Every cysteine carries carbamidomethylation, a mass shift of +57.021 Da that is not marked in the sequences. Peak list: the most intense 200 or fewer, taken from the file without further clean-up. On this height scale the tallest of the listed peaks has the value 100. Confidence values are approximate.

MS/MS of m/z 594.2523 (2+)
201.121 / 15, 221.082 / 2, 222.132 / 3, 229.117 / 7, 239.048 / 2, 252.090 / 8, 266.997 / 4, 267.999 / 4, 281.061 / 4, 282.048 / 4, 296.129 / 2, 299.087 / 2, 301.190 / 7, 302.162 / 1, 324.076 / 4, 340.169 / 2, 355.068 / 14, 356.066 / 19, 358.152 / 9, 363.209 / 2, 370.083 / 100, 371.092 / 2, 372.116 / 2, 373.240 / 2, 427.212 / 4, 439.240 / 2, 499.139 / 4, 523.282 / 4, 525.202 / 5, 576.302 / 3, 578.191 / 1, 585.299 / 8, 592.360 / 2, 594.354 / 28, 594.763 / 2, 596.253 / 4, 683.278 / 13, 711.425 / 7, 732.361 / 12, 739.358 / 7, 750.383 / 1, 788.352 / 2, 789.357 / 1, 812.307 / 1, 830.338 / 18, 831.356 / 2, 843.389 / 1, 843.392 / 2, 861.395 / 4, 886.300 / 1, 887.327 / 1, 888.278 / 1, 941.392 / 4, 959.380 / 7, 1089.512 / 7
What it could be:
#1 DLEFSAGS[+79.9663]PGK (0.98)
PTMs: phosphorylation on S8
Monoisotopic mass: 1186.4907 Da
Mass error: -0.6 ppm
Matched intensity: 28%
Backbone bonds with an ion: 6 of 10
Stretches of unproven order: D1-L2, G7-S8, P9-K11
Fragment ions:
y3 301.190
y5 525.202
y6 596.253
y7 683.278
y8 830.338
y9 959.380
b2 229.117
b8 887.327
y7-H3PO4 585.299
y8-H3PO4 732.361
y9-H3PO4 861.395
y9-H2O 941.392
a2 201.121

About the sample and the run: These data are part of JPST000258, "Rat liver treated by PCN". Sample origin: Rattus rattus. Liver subcellular fractionation (homogenate supernatant, membrane, cytosol); phosphopeptide enrichment; SWATH and data-dependent acquisition on a TripleTOF 5600. Recorded for this sample: material: liver. Proteolysis was carried out with trypsin. MS instrument: TripleTOF 5600.